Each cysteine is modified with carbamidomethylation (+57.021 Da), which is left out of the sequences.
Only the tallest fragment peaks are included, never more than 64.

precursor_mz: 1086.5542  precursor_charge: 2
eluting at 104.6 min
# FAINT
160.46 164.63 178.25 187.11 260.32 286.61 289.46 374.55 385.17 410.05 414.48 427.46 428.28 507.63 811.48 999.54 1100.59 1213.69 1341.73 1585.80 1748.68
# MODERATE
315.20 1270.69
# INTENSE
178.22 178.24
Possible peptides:
- SVESLADEAGITDQAGSLLPAK (strong)
Modifications: none; Molecular formula: C92H154N24O36; Calculated mass: 2171.0958 Da; Matched intensity: 18%; Stretches of unproven order: S1-V2, E3-A6, D7-E8, D13-L18, P20-K22
Fragment assignments:
y3 315.20
y4 428.28
y10 999.54
y11 1100.59
y12 1213.69
y13 1270.69
y14 1341.73
y16 1585.80
b2 187.11
b4-H2O 385.17

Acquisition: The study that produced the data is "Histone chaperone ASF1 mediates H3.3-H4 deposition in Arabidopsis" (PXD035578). Species sampled: Arabidopsis thaliana. Sample conditions: strain: Col-0; method: IP-MS, 140 min gradient, Orbitrap. The digestion used trypsin. Fragmentation was carried out by HCD.